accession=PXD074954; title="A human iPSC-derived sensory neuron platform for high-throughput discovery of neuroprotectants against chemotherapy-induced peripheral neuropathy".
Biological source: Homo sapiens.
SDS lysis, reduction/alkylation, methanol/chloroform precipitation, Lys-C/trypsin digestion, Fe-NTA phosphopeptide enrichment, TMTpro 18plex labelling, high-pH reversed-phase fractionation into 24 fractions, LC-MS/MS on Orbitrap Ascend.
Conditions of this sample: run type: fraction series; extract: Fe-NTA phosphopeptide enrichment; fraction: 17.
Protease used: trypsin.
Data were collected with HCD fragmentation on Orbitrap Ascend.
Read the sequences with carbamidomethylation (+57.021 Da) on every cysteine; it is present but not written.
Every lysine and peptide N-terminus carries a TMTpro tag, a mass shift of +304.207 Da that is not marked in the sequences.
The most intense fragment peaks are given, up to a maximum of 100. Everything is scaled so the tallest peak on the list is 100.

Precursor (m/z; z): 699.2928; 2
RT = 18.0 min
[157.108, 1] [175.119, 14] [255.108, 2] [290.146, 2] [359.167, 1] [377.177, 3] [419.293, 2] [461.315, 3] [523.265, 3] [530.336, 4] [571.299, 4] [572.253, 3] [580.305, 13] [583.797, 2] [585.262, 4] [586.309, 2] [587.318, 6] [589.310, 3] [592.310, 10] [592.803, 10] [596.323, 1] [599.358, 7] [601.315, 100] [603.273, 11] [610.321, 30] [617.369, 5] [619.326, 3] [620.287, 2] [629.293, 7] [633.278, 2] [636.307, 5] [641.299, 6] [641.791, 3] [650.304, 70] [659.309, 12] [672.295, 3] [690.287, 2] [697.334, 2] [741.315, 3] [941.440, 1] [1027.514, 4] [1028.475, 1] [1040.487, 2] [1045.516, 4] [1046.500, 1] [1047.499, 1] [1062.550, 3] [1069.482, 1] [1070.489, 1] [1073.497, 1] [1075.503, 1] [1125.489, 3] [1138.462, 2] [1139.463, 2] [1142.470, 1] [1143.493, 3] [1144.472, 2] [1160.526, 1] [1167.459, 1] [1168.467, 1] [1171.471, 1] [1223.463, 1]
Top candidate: RS[+79.9663]S[+79.9663]PESDR, probability 60% or RS[+79.9663]SPES[+79.9663]DR, probability 35%
The site of the modification is ambiguous.
Species: Homo sapiens
Fragment ions (top candidate): 157.11 = y1-H2O, 175.12 = y1, 290.15 = y2, 359.17 = y3-H2O, 377.18 = y3, 461.32 = b1, 530.34 = b2-H3PO4, 585.26 = y5-H2O, 603.27 = y5, 650.30 = p-H3PO4++, 672.30 = y6-H3PO4, 690.29 = p-H2O++, 697.33 = b3-H3PO4, 1125.49 = b7-H3PO4, 1223.46 = b7